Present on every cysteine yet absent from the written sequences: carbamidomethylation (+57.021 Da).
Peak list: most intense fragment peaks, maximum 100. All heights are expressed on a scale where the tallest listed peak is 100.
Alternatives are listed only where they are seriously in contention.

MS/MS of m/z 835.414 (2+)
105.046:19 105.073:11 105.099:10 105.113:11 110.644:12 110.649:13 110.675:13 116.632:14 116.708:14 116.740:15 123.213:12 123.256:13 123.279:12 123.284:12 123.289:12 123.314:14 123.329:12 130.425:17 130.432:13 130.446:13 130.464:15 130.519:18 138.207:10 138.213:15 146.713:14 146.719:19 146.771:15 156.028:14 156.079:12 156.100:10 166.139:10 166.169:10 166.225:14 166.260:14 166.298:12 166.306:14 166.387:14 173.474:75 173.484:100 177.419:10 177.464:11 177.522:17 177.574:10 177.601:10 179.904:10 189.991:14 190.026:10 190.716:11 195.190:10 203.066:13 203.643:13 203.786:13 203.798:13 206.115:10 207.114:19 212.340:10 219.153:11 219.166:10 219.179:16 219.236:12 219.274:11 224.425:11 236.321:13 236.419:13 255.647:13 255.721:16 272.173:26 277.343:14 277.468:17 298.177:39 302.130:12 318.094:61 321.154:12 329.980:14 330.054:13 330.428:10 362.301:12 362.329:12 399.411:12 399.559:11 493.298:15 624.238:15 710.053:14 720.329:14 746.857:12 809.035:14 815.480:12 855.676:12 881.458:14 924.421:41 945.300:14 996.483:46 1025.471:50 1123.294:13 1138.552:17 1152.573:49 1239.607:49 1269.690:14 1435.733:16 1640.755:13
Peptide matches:
  SFPSLLTGFTNDSQR [probable, 90%]
Chemical formula: C73H112N20O25
Theoretical neutral mass: 1668.8107 Da
Bond coverage: 5 of 14
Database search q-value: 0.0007
From protein: Lipoprotein (DVU_2640, Q728G3)
Protein's organism: Nitratidesulfovibrio vulgaris
Ions assigned: {"207.114": "a2", "720.329": "y6", "924.421": "y8", "1025.471": "y9", "1138.552": "y10", "1435.733": "y13"}
Looks chimeric with: SDDLSGVDFADYLPR (2+), giving b2 203.066, y2 272.173, b3 318.094, y7 881.458, y8 996.483, y10 1152.573, y11 1239.607

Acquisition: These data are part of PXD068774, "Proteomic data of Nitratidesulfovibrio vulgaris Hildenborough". This sample is of Nitratidesulfovibrio vulgaris str. Hildenborough origin. Recorded for this sample: strain: Hildenborough DSM 644; material: whole cell pellet; treatment: no sulfamethoxazole; dose: 0 µM; medium: hydrogen, acetate, sulfate; time: day 31, late stationary phase; extract: tryptic digest of crude extract. Protease: trypsin. Spectra were recorded on Orbitrap Fusion using HCD fragmentation.